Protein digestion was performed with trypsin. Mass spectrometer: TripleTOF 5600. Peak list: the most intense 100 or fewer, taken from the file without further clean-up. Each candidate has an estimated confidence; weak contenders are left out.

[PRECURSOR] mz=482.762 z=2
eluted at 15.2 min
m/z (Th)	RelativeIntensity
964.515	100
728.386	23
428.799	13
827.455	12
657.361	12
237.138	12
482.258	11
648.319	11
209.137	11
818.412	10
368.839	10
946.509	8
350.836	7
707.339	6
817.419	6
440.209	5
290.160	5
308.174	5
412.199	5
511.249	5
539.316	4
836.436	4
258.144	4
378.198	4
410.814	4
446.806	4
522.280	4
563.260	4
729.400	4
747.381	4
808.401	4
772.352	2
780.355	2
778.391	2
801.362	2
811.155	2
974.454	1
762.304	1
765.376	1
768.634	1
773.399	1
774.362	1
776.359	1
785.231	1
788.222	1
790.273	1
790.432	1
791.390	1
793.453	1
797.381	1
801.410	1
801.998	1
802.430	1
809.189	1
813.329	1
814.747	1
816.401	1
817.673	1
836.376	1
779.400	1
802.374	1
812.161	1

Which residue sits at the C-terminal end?
Lysine (K).

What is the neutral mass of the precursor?
It is 963.509 Da, since (m/z − 1.00728) × 2 gives that value.

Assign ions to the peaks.
657.361: y6, 728.386: y7 +A, 827.455: y8 +V, 237.138: b2 +HV, 308.174: b3 +A, 648.319: b6 +PQD, 747.381: b7 +V, 818.412: b8 +A, 290.160: b3-H2O, 258.144: b5-H2O 2+, 209.137: a2

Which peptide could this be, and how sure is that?
1. HVAPQDVAK - 0.99

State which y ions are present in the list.
y6, y7 and y8.